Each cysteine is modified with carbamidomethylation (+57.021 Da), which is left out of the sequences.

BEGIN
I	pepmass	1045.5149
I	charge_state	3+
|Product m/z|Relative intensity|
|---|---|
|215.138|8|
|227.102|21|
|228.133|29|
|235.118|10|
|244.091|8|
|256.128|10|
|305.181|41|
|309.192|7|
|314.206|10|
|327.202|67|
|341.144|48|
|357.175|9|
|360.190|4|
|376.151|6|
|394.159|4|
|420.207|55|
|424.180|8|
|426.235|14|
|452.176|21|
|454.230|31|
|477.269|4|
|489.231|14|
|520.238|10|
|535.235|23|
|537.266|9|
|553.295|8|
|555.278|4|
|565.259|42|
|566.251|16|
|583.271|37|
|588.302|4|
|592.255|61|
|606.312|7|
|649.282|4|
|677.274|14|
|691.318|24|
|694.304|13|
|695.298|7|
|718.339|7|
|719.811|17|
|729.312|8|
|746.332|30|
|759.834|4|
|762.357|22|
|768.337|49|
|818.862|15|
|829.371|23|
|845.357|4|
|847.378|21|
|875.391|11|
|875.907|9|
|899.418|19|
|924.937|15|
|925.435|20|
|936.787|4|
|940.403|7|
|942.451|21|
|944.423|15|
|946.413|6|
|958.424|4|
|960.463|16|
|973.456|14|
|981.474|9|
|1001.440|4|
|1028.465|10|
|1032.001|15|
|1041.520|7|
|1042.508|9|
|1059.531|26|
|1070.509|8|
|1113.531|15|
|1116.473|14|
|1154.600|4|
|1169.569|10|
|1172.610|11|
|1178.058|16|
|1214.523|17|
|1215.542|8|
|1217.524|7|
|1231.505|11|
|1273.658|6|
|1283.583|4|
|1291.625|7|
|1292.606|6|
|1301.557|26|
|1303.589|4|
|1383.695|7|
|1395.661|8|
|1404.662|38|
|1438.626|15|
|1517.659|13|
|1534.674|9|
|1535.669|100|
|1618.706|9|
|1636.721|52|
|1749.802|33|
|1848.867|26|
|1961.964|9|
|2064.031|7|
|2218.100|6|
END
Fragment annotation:
- 215.14: int. TI
- 227.10: int. PE
- 228.13: int. VQ
- 235.12: int. PH
- 244.09: int. EN
- 305.18: y3
- 309.19: b3-18
- 314.21: int. TIV
- 327.20: b3
- 341.14: int. PEN
- 357.18: int. ENL
- 376.15: int. EYT-18
- 394.16: int. EYT
- 420.21: y4
- 454.23: int. VQPE
- 477.27: int. YTIV
- 520.24: int. NLEY
- 535.24: y5
- 553.30: b5
- 583.27: int. PENLE
- 592.26: y6
- 691.32: y7
- 719.81: y14(2+)
- 746.33: int. PENLEY
- 762.36: y8
- 768.34: y15(2+)
- 818.86: y16(2+)
- 899.42: y9
- 924.94: y18(2+)
- 925.44: y18(2+) isotope
- 981.47: y19(2+)
- 1028.47: y10
- 1032.00: y20(2+)
- 1113.53: y21(2+)
- 1178.06: y22(2+)
- 1214.52: y12
- 1291.63: y24(2+)
- 1301.56: y13
- 1395.66: y26-18(2+)
- 1404.66: y26(2+)
- 1438.63: y14
- 1517.66: y15-18
- 1535.67: y15
- 1618.71: y16-18
- 1636.72: y16
- 1749.80: y17
- 1848.87: y18
- 1961.96: y19
- 2218.10: b20-18
Peptide matches:
  VVQPENLEYTIVITPHSGEEHAVGN[+0.9840]DTGK [0.99]
Mods: deamidation on N25
Molecular formula: C136H212N36O49
Calculated monoisotopic mass: 3133.5204 Da
Explained intensity: 68%
Bonds covered: 21 of 28
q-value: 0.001
Neutral mass: 3133.523 Da
Stretches of unproven order: V1-Q3, P4-E5, N6-L7, G18-E19, T27-K29

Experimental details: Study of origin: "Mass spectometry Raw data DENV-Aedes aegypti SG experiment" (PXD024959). Species in the dataset: Aedes aegypti and Dengue virus. Protein digestion was performed with trypsin.